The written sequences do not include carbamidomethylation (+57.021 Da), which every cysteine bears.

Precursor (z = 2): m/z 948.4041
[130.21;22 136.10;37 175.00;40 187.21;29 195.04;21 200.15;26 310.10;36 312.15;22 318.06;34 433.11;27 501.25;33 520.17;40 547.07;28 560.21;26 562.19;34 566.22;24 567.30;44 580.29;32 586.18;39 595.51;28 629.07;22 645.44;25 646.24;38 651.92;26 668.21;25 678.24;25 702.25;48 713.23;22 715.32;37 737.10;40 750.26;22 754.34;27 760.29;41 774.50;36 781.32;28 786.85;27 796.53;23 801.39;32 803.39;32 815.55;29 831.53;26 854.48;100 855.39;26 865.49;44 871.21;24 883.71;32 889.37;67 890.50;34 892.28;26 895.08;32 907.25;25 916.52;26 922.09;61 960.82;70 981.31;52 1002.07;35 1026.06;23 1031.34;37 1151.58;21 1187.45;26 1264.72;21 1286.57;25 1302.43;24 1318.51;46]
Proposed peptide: IGFM(ox)EDGVDDVNDYYK [0.99]
Modified residues: oxidation on M4 | Chemical formula: C83H118N18O31S | Precursor mass error: +0.3 ppm | Bond coverage: 9 of 15 | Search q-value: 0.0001 | Taxon: Trichodesmium erythraeum | Neutral mass: 1894.794 Da | Residues whose order the peaks leave open: G2-F3, M4-E5, G7-V8, N12-Y14, Y15-K16
Annotated peaks:
ion	m/z
y5+	702.25
imm. Y	136.10
y8+	1031.34
y2+	310.10
b3+	318.06
y6+	801.39
y11++	651.92
y10+	1187.45
y7+	916.52
y15++	892.28
y11+	1302.43
a5+	566.22

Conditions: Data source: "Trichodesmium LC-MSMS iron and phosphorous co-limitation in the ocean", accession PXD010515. Organism: Trichodesmium erythraeum IMS101. Conditions of this sample: strain: IMS101. Proteins were subjected to digestion with trypsin. MS instrument: Orbitrap Fusion. Fragments were measured at unit resolution, so match them within 0.5 m/z.